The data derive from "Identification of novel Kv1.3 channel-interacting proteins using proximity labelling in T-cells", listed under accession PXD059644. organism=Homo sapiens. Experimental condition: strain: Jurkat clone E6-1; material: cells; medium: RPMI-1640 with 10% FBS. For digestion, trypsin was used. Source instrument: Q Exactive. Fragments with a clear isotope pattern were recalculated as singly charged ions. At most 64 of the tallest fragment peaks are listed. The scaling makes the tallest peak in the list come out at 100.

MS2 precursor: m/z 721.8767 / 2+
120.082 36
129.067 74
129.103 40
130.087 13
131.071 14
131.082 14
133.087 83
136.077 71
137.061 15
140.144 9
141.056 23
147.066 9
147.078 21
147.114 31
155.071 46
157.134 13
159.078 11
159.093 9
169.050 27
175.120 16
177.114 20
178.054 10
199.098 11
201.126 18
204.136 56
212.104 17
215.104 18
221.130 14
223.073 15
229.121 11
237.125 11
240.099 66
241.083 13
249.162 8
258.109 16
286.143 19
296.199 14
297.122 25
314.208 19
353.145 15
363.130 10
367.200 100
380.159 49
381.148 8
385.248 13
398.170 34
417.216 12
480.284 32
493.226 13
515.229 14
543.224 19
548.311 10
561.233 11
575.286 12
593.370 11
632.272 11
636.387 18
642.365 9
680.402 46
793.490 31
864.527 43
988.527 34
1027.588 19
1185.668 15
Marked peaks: y1 at 147.11 | y2 at 204.14 | y3 at 367.20 | y4 at 480.28 | y5 at 593.37 | y6 at 680.40 | y7 at 793.49 | y8 at 864.53 | y9 at 1027.59 | y11 at 1185.67 | b2 at 258.11 | y1-H2O at 129.10 | y1-NH3 at 130.09 | b2-H2O at 240.10 | b2-NH3 at 241.08 | b3-H2O at 297.12 | b4-H2O at 398.17 | b5-H2O at 561.23 | b6-H2O at 632.27 | GT-CO internal at 131.08 | GT internal at 159.08 | LS internal at 201.13 | LSL-H2O internal at 296.20 | LSL internal at 314.21 | ALSL internal at 385.25 | immonium Y at 136.08
Interpretation: EQGTYALSLIYGK
Probability correct: 99%
Modifications: none; Molecular formula: C66H103N15O21; Calculated mass: 1441.7453 Da; Intensity explained: 50%; Bond coverage: 10 of 12; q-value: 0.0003; Species: Homo sapiens; Measured neutral mass: 1441.739 Da